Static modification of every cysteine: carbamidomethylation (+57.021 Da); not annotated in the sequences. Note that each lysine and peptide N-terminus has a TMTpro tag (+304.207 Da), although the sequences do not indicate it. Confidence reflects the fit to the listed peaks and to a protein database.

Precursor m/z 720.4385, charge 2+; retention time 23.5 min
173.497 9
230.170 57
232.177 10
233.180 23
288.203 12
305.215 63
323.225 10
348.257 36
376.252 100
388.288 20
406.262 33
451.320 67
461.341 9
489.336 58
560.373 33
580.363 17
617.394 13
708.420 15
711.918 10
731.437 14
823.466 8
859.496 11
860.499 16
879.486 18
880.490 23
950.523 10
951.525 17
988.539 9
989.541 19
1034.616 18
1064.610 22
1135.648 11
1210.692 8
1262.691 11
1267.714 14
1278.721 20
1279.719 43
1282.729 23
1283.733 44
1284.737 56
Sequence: TPTGTQVK, probability 50%; alternatively AVAAATAEK, probability 5%; alternatively other, probability 45%
Different peptides fit this precursor.
Precursor neutral mass: 1438.862 Da
Peak assignments, assuming the first: 305.215 is cleaved tag | 406.262 is b1 | 451.320 is y1 | 711.918 is precursor-NH3++ | 989.541 is b7 | 1034.616 is y7

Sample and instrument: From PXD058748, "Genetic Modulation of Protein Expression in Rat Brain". Sample organism: Rattus norvegicus. The protein sample was treated with trypsin for digestion. Acquired on Orbitrap Fusion with HCD.